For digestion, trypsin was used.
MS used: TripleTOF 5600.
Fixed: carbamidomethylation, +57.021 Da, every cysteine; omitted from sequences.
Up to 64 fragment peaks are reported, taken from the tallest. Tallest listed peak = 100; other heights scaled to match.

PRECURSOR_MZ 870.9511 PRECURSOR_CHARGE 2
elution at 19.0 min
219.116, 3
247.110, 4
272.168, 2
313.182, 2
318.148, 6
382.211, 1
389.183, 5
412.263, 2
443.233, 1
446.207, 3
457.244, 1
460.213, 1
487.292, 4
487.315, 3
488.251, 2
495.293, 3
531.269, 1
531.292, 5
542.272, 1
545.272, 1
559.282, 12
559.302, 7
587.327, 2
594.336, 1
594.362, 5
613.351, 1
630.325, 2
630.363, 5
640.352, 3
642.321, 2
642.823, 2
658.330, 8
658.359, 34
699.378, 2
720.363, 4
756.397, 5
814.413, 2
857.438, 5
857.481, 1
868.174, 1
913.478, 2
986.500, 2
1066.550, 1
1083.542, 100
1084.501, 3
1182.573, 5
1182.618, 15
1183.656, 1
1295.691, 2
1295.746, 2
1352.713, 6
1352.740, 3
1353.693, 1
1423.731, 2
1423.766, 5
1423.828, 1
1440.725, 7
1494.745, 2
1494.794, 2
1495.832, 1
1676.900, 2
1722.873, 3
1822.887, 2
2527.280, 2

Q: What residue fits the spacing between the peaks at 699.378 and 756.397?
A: The match is glycine (G): gap 57.019, residue mass 57.021.

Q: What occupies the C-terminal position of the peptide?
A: Residue: arginine (R).

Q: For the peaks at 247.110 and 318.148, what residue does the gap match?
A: The residue mass of alanine (A) is 71.037, which matches the gap of 71.038.

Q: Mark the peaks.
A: y4 at 487.292 | y6 at 699.378 | y7 at 756.397 | y8 at 857.438 | y9 at 986.500 | y10 at 1083.542 | y10++ at 542.272 | y11 at 1182.618 | y12 at 1295.691 | y13 at 1352.713 | y14 at 1423.766 | y15 at 1494.794 | b2 at 247.110 | b3 at 318.148 | b4 at 389.183 | b5 at 446.207 | b6 at 559.282 | b7 at 658.359 | b5-CH4SO at 382.211 | b6-CH4SO at 495.293 | b7-CH4SO at 594.362 | b7-H2O at 640.352 | a2 at 219.116 | a6 at 531.292 | a7 at 630.363 | internal-ALQ at 313.182 | y13 M+1 at 1353.693

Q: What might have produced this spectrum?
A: M(+15.99)VAAGLVPETGPDALQR
Probability: 99%